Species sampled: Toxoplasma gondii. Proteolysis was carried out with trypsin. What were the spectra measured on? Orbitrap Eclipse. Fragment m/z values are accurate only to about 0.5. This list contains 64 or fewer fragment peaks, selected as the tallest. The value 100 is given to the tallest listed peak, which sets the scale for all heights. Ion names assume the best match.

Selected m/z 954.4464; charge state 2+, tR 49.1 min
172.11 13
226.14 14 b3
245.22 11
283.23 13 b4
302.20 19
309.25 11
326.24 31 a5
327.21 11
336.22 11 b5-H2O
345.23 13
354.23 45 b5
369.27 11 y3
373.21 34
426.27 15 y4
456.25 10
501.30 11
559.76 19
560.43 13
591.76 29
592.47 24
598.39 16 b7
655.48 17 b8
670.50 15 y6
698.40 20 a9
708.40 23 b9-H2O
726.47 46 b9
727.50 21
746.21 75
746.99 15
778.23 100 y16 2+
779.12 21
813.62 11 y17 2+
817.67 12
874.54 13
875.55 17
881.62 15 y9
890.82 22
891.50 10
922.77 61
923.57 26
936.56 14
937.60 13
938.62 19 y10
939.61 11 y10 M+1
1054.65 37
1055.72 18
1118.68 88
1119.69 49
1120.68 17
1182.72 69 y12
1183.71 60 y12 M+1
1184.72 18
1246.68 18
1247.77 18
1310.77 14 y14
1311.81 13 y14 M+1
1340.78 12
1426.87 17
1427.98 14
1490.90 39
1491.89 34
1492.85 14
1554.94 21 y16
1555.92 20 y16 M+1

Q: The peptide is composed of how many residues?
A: 21 residues long.

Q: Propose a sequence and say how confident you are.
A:
1. GPAGAPFGAPM[Oxidation]GPGGPM[Oxidation]GPPR - 99%

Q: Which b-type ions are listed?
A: b3, b4, b5, b7, b8 and b9.

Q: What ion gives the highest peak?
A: Ion y16 2+ is the peak at m/z 778.23: the last 16 residues (PFGAPMGPGGPMGPPR), charge 2+.

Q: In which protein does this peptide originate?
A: Uncharacterized protein (TGME49_232130, A0A125YLA3), residues 37 to 57.